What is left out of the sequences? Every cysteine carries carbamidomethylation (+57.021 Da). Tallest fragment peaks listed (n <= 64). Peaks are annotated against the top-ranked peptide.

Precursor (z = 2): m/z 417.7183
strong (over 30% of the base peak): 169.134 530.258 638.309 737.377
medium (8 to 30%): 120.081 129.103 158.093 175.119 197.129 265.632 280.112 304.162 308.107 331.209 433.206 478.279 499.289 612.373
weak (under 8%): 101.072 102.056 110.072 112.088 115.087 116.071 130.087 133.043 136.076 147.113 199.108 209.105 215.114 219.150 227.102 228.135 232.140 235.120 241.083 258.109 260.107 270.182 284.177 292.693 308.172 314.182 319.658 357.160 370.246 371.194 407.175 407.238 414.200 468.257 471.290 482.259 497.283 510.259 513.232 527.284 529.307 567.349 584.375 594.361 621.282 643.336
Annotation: [(175.12, "y1+ +R"), (232.14, "y2+ +G"), (331.21, "y3+ +V"), (478.28, "y4+ +F"), (638.31, "y5+ +C"), (319.66, "y5++"), (737.38, "y6+ +V"), (197.13, "b2+ +PV"), (357.16, "b3+ +C"), (158.09, "y1-NH3+"), (215.11, "y2-NH3+"), (314.18, "y3-NH3+"), (621.28, "y5-NH3+"), (169.13, "a2+"), (260.11, "internal VC"), (280.11, "internal CF-CO"), (308.11, "internal CF"), (407.18, "internal VCF"), (112.09, "R-NH3 immonium"), (120.08, "F immonium"), (133.04, "C(cam) immonium")]
Best candidate: PVCFVGR, probability 99%
Elemental formula: C37H59N11O9S
Calculated mass: 833.4218 Da
Precursor error: +0.3 ppm
Matched intensity: 62%
Cleavages seen: 6 of 6
From protein: Replication protein A 14 kDa subunit (RPA3, P35244)
Protein positions: 24-30
Taxon: Homo sapiens
Precursor neutral mass: 833.422 Da

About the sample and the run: Sampled organism(s): Homo sapiens. Experimental condition: material: cells; extract: HLA class I bound peptides (immunoprecipitation); fraction: SCX fraction 2. Fragmentation method: HCD.